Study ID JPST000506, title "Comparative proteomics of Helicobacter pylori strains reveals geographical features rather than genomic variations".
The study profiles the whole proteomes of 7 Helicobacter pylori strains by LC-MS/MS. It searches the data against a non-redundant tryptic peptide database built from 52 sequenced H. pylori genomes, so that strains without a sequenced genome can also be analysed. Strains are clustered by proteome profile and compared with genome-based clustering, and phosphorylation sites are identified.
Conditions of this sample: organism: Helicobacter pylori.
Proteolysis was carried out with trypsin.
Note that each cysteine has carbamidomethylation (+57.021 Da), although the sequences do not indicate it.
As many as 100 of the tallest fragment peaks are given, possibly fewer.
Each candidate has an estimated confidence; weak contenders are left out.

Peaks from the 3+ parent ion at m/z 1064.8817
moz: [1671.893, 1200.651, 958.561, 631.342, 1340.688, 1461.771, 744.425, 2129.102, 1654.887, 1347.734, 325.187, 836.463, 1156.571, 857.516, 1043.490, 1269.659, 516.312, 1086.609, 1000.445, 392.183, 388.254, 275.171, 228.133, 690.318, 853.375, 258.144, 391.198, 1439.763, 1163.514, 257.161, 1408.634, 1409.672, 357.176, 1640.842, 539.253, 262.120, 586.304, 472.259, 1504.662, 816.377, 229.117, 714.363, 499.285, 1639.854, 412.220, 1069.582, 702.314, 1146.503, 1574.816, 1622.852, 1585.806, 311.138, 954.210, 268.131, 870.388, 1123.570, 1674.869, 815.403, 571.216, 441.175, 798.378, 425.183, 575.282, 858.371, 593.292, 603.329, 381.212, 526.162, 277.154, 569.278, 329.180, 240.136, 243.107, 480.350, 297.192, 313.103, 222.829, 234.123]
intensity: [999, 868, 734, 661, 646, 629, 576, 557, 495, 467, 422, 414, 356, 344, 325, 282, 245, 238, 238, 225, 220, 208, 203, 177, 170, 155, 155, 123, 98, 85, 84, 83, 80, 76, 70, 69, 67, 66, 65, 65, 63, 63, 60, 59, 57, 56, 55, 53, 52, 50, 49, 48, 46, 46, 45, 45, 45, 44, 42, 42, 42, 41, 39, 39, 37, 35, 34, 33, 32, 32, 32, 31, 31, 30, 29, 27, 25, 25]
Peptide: LNTTYNYFYLDLPLNFNQTLLDQIQK
Probability: 0.99
Molecular formula: C149H222N34O44; Calculated monoisotopic mass: 3191.6179 Da; Mass error: +1.7 ppm; Matched intensity: 72%; Backbone bonds with an ion: 17 of 25; Neutral mass: 3191.623 Da; Order not shown by the fragments: L1-N2, T4-Y5, N6-Y7, F8-D11, P13-L14, Q25-K26
Matched peaks:
- y2, 275.17
- y3, 388.25
- y4, 516.31
- y5, 631.34
- y6, 744.43
- y7, 857.52
- y8, 958.56
- y9, 1086.61
- y10, 1200.65
- y11, 1347.73
- y12, 1461.77
- y14, 1671.89
- y14 2+, 836.46
- b2, 228.13
- b3, 329.18
- b5, 593.29
- b7, 870.39
- b11, 1408.63
- y2-H2O, 257.16
- y2-NH3, 258.14
- y4-NH3, 499.29
- y9-NH3, 1069.58
- y14-NH3, 1654.89
- b4-H2O, 412.22
- b5-H2O, 575.28
- b6-NH3, 690.32
- b7-NH3, 853.38
- b8-NH3, 1000.45
- b9-NH3, 1163.51
- int. LD, 229.12
- int. NF-CO, 234.12
- int. NQ, 243.11
- int. NF, 262.12
- int. YL, 277.15
- int. YF, 311.14
- int. PLN, 325.19
- int. LDQ, 357.18
- int. YLD, 392.18
- int. NYF, 425.18
- int. YNY, 441.18
- int. FYLD, 539.25
Probably mixed in: LNYVEAVALISAHIMEEAR (2+), giving b3 391.20, y9 1043.49, y10 1156.57, y11 1269.66, y12 1340.69, y13 1439.76, y15 1639.85